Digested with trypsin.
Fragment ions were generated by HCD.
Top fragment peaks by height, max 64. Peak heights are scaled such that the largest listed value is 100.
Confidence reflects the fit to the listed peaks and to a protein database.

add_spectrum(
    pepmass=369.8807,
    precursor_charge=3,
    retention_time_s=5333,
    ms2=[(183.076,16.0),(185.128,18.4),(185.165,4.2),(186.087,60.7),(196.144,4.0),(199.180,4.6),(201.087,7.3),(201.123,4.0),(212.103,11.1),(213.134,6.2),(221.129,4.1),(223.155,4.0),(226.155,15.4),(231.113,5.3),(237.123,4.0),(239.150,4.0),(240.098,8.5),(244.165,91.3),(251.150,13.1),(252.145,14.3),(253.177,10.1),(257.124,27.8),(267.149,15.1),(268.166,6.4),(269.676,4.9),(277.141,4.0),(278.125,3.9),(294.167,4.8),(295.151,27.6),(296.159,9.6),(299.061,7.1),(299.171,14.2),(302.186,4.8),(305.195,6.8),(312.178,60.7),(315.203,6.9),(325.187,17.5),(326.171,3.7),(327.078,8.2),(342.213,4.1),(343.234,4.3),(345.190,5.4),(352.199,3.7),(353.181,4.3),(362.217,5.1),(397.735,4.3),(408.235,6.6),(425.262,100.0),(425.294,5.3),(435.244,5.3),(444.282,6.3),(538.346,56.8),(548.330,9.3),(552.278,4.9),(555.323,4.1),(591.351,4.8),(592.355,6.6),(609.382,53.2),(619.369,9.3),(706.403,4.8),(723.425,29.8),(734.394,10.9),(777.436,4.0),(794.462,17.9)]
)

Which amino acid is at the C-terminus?
Residue: arginine (R).

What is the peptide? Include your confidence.
1) EALANALIHR (confident)

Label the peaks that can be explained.
425.262 (y3); 312.178 (y2); 186.087 (internal-AN); 538.346 (y4); 609.382 (y5); 723.425 (y6); 257.124 (internal-ANA); 295.151 (y2-NH3); 185.128 (internal-AL); 794.462 (y7); 183.076 (b2-H2O); 299.171 (internal-LAN); 251.150 (internal-IH); 296.159 (b3-H2O); 201.087 (b2); 305.195 (y5^2+); 408.235 (y3-NH3); 592.355 (y5-NH3); 213.134 (y3^2+); 362.217 (y6^2+); 552.278 (b6-H2O); 269.676 (y4^2+); 294.167 (y2-H2O); 706.403 (y6-NH3); 397.735 (y7^2+); 777.436 (y7-NH3); 223.155 (internal-IH-CO)